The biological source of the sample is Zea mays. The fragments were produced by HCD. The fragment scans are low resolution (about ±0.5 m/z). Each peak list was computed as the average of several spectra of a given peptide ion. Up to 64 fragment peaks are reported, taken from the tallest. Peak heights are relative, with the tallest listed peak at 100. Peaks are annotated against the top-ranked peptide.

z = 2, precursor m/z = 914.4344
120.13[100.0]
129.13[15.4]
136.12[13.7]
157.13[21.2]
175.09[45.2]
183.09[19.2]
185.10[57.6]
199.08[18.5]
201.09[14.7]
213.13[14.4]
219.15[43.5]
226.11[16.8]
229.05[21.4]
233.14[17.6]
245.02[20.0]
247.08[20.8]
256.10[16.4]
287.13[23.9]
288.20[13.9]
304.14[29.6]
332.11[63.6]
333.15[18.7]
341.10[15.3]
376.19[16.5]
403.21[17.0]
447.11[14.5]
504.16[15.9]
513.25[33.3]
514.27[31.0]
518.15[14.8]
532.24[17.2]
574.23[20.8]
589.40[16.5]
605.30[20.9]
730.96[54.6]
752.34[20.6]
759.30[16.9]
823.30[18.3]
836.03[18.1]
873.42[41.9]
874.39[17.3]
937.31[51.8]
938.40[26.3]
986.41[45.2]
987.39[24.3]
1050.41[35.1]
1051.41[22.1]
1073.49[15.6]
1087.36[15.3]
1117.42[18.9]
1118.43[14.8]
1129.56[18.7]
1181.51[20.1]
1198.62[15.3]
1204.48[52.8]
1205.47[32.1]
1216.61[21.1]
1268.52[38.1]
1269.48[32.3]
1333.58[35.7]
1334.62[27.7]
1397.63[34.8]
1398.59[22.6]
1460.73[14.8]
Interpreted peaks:
- Imm-F, 120.13
- a2, 157.13
- y1, 175.09
- b2, 185.10
- y2-NH3, 287.13
- y2 or a3, 304.14
- b3, 332.11
- a4, 403.21
- y4, 504.16
- a5, 532.24
- y5, 605.30
- y6, 752.34
- y7, 823.30
- b8-H2O, 873.42
- b8-H2O 13C, 874.39
- y8, 937.31
- y8 13C, 938.40
- y9, 1050.41
- y9 13C, 1051.41
- y10, 1181.51
- y11, 1268.52
- y11 13C, 1269.48
- y12, 1397.63
- y12 13C, 1398.59
First choice: LAFVESMINAM[+15.9949]TAEER
Confidence: 0.99
Molecular formula: C77H126N20O27S2
Residues whose order the peaks leave open: L1-A2, A13-E15